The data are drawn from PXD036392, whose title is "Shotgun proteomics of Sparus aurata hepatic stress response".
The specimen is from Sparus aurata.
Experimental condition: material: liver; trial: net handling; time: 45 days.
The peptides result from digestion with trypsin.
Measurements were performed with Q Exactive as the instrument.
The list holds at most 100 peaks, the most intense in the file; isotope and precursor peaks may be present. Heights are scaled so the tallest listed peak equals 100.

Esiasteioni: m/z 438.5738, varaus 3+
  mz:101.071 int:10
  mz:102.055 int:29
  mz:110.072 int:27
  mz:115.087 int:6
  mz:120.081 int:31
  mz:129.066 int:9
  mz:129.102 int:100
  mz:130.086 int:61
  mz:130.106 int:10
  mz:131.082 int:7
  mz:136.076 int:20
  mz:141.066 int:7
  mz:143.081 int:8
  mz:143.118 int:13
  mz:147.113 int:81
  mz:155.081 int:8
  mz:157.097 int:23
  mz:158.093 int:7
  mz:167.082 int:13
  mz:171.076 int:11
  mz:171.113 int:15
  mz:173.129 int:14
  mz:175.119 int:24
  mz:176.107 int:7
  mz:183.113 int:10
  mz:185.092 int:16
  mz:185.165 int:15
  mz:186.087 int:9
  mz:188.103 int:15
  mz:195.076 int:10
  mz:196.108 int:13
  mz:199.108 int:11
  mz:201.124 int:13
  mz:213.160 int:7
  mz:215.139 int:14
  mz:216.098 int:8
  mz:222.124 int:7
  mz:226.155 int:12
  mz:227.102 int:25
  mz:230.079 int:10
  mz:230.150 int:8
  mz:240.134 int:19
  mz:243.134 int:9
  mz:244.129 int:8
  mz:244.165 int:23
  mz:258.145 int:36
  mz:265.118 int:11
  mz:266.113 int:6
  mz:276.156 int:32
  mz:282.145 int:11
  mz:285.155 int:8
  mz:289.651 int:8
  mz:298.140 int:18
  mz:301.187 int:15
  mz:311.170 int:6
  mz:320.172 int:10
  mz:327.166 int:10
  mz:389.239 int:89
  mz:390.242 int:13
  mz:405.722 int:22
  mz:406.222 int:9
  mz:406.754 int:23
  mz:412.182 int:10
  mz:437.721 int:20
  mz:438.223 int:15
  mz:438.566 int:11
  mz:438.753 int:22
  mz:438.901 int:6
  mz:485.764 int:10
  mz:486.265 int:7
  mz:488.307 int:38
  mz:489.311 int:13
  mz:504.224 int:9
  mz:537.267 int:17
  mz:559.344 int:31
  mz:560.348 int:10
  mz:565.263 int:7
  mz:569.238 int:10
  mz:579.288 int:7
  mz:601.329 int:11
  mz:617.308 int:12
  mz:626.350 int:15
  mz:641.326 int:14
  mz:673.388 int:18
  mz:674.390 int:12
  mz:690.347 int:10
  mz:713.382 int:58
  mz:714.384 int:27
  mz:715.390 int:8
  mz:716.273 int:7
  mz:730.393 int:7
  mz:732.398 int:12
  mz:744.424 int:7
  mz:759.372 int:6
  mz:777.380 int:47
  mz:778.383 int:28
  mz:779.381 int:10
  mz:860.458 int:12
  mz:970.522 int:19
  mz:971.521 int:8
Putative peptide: NTKPEANAVLEK [99%]
Chemical formula: C56H96N16O20 | Precursor error: +0.7 ppm | Share of listed intensity explained: 41% | Bond coverage: 9 of 11 | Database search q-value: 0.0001 | Species: Sparus aurata | Observed mass: 1312.700 Da
Marked peaks: imm(E) 102.06 | y(1)-H2O 129.10 | y(1)-NH3 130.09 | y(1)-H2O 13C 130.11 | y(1) 147.11 | a(2) 188.10 | b(2) 216.10 | y(2)-H2O 258.15 | y(2) 276.16 | int NAV 285.16 | int PEA 298.14 | b(3)-NH3 327.17 | y(3) 389.24 | y(3) 13C 390.24 | int PEAN 412.18 | y(9)^2 485.76 | y(9)^2 13C 486.27 | y(4) 488.31 | y(4) 13C 489.31 | y(5) 559.34 | y(5) 13C 560.35 | b(6) 641.33 | y(6) 673.39 | y(6) 13C 674.39 | y(7) 744.42 | y(9) 970.52 | y(9) 13C 971.52